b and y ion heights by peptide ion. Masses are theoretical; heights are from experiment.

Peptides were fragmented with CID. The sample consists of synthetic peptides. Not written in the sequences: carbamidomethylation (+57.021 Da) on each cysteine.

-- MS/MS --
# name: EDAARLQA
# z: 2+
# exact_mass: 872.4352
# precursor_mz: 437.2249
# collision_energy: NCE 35
Mass, intensity, label
218.1135, 33.3, y2
245.0768, 4.2, b2
315.1901, 12.5, y6(2+)
316.1139, 8.3, b3
328.6718, 25.0, b6(2+)
331.1976, 33.3, y3
372.7036, 12.5, y7(2+)
387.1510, 8.3, b4
392.7010, 100.0, b7(2+)
487.2987, 41.7, y4
558.3358, 29.2, y5
629.3729, 16.7, y6
656.3362, 12.5, b6
784.3948, 12.5, b7

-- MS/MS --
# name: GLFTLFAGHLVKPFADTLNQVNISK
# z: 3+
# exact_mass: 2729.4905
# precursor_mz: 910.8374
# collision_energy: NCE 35
Mass, intensity, label
344.7030, 1.0, y6(2+)
347.2289, 8.0, y3
401.7245, 6.0, y7(2+)
419.2289, 7.0, b4
458.2665, 2.0, y8(2+)
461.2718, 8.0, y4
472.7531, 5.0, b9(2+)
529.2951, 1.0, b10(2+)
532.3130, 5.0, b5
560.3402, 5.0, y5
566.3038, 8.0, y10(2+)
578.8293, 1.0, b11(2+)
642.8768, 5.0, b12(2+)
675.3566, 4.0, y12(2+)
679.3813, 5.0, b6
688.3988, 8.0, y6
691.4032, 7.0, b13(2+)
723.8830, 16.0, y13(2+)
750.4185, 4.0, b7
764.9374, 6.0, b14(2+)
787.9305, 43.0, y14(2+)
800.4559, 3.0, b15(2+)
802.4418, 17.0, y7
807.4399, 6.0, b8
837.4647, 13.0, y15(2+)
857.9694, 28.0, b16(2+)
894.0067, 12.0, y16(2+)
915.5258, 3.0, y8
944.4988, 10.0, b9
962.5362, 16.0, y17(2+)
965.0353, 12.0, b18(2+)
991.0469, 13.0, y18(2+)
1016.5735, 17.0, y9
1022.0568, 12.0, b19(2+)
1026.5654, 26.0, y19(2+)
1057.5829, 17.0, b10
1086.0861, 15.0, b20(2+)
1100.0996, 17.0, y20(2+)
1131.6005, 10.0, y10
1135.6202, 18.0, b21(2+)
1156.6514, 100.0, b11
1192.6417, 9.0, b22(2+)
1202.6376, 5.0, y11
1207.1655, 23.0, y22(2+)
1249.1837, 4.0, b23(2+)
1280.6997, 6.0, y23(2+)
1284.7463, 29.0, b12
1292.6997, 9.0, b24(2+)
1349.7059, 3.0, y12
1446.7587, 25.0, y13
1528.8674, 2.0, b14
1673.9221, 2.0, y15

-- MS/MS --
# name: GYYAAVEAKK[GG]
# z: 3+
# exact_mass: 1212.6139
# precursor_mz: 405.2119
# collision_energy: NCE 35
Mass, intensity, label
221.0921, 12.0, b2
230.6475, 1.0, y3(2+)
261.1557, 1.0, y1
344.7030, 6.0, y5(2+)
380.2216, 8.0, y6(2+)
384.1554, 6.0, b3
415.7402, 16.0, y7(2+)
455.1925, 3.0, b4
460.2878, 9.0, y3
497.2718, 100.0, y8(2+)
526.2296, 2.0, b5
589.3304, 7.0, y4
688.3988, 3.0, y5
759.4359, 3.0, y6

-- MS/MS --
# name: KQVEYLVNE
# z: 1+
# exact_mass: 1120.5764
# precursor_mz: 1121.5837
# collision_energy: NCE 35
Mass, intensity, label
356.2292, 2.0, b3
485.2718, 4.0, b4
637.3192, 2.0, y5
648.3351, 12.0, b5
761.4192, 35.0, b6
766.3618, 1.0, y6
860.4876, 100.0, b7
865.4302, 2.0, y7
974.5306, 33.0, b8
993.4888, 3.0, y8

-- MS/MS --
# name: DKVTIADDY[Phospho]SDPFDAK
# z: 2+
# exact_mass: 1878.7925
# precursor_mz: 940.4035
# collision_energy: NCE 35
Mass, intensity, label
333.1768, 3.0, y3
343.1976, 7.0, b3
444.2453, 5.0, b4
480.2453, 3.0, y4
511.6970, 4.0, y8(2+)
557.3293, 15.0, b5
577.2980, 100.0, y5
594.7446, 1.0, b10(2+)
628.3665, 10.0, b6
652.2581, 1.0, b11(2+)
662.2425, 3.0, y11(2+)
692.3250, 4.0, y6
718.7845, 3.0, y12(2+)
743.3934, 14.0, b7
769.3083, 3.0, y13(2+)
774.3187, 3.0, b13(2+)
779.3570, 7.0, y7
818.8425, 6.0, y14(2+)
831.8322, 4.0, b14(2+)
858.4203, 18.0, b8
867.3508, 7.0, b15(2+)
882.8900, 26.0, y15(2+)
1022.3867, 17.0, y8
1101.4500, 3.0, b9
1137.4136, 25.0, y9
1188.4821, 7.0, b10
1252.4406, 25.0, y10
1303.5089, 88.0, b11
1323.4777, 51.0, y11
1436.5618, 13.0, y12
1537.6094, 19.0, y13
1547.6301, 5.0, b13
1636.6779, 6.0, y14
1662.6571, 21.0, b14
1733.6942, 3.0, b15

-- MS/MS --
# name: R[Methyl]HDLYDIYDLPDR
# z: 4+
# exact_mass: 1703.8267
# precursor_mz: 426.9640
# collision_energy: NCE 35
Mass, intensity, label
175.1190, 2.0, y1
194.1030, 10.0, y3(2+)
212.1086, 1.0, b3(2+)
250.6450, 6.0, y4(2+)
268.6506, 1.0, b4(2+)
290.1459, 4.0, y2
308.1830, 3.0, b2
309.8276, 2.0, b7(3+)
350.1823, 2.0, b5(2+)
364.1821, 7.0, b8(3+)
387.1987, 54.0, y3
389.6901, 9.0, y6(2+)
402.5244, 15.0, b9(3+)
407.6957, 23.0, b6(2+)
440.2191, 12.0, b10(3+)
446.2322, 2.0, y7(2+)
464.2378, 37.0, b7(2+)
472.5700, 3.0, b11(3+)
500.2827, 7.0, y4
512.2440, 2.0, y12(3+)
536.2939, 3.0, b4
545.7695, 10.0, b8(2+)
603.2829, 100.0, b9(2+)
615.3097, 11.0, y5
659.8250, 11.0, b10(2+)
814.3842, 2.0, b6

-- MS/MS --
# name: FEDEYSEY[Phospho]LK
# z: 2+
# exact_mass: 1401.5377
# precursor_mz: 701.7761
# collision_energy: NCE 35
Mass, intensity, label
260.1969, 3.0, y2
277.1183, 24.0, b2
392.1452, 18.0, b3
441.6859, 3.0, y6(2+)
503.2265, 23.0, y3
521.1878, 17.0, b4
563.7206, 5.0, y8(2+)
632.2691, 13.0, y4
684.2512, 46.0, b5
719.3011, 57.0, y5
771.2832, 4.0, b6
882.3645, 51.0, y6
900.3257, 5.0, b7
1011.4070, 18.0, y7
1126.4340, 100.0, y8
1143.3555, 4.0, b8
1255.4766, 6.0, y9
1256.4395, 7.0, b9

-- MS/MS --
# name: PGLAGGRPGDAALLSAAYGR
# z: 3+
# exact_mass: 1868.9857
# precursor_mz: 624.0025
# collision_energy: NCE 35
Mass, intensity, label
232.1404, 2.0, y2
268.1656, 12.0, b3
269.1426, 2.0, y5(2+)
339.2027, 12.0, b4
369.2007, 2.0, y7(2+)
395.2037, 15.0, y3
396.2242, 4.0, b5
425.7427, 1.0, y8(2+)
439.7276, 12.0, b10(2+)
466.2408, 32.0, y4
475.2462, 8.0, b11(2+)
496.7798, 4.0, y10(2+)
510.7647, 46.0, b12(2+)
537.2780, 33.0, y5
554.2933, 8.0, y11(2+)
567.3067, 100.0, b13(2+)
609.3467, 17.0, b7
667.3647, 12.0, b15(2+)
702.8834, 13.0, b16(2+)
709.3810, 2.0, y14(2+)
737.3940, 44.0, y7
738.4019, 34.0, b17(2+)
766.4024, 78.0, y16(2+)
801.9210, 77.0, y17(2+)
819.9335, 5.0, b18(2+)
848.4443, 1.0, b19(2+)
850.4781, 10.0, y8
858.4630, 31.0, y18(2+)
878.4479, 5.0, b10
886.9738, 34.0, y19(2+)
921.5153, 3.0, y9
949.4850, 2.0, b11
992.5524, 8.0, y10
1020.5221, 8.0, b12
1133.6062, 7.0, b13

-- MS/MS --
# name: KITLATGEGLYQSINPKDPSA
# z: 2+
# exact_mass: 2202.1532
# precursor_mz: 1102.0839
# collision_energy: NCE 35
Mass, intensity, label
389.1667, 2.0, y4
456.3181, 2.0, b4
517.2617, 3.0, y5
527.3552, 3.0, b5
528.7697, 1.0, y10(2+)
610.3013, 2.0, y11(2+)
614.3144, 20.0, y6
628.4028, 2.0, b6
685.4243, 2.0, b7
728.3574, 11.0, y7
795.4303, 1.0, b15(2+)
814.4669, 6.0, b8
841.4414, 2.0, y8
843.9567, 1.0, b16(2+)
871.4883, 2.0, b9
874.4285, 1.0, y17(2+)
908.0042, 5.0, b17(2+)
928.4734, 8.0, y9
930.9705, 2.0, y18(2+)
965.5176, 100.0, b18(2+)
981.4944, 2.0, y19(2+)
984.5724, 8.0, b10
1014.0440, 4.0, b19(2+)
1038.0364, 8.0, y20(2+)
1056.5320, 4.0, y10
1057.5601, 8.0, b20(2+)
1147.6357, 5.0, b11
1219.5953, 5.0, y11
1275.6943, 9.0, b12
1332.6794, 2.0, y12
1362.7263, 3.0, b13
1389.7009, 8.0, y13
1475.8104, 16.0, b14
1518.7434, 1.0, y14
1575.7649, 5.0, y15
1589.8534, 27.0, b15
1676.8126, 5.0, y16
1747.8497, 2.0, y17
1815.0011, 1.0, b17
1930.0281, 3.0, b18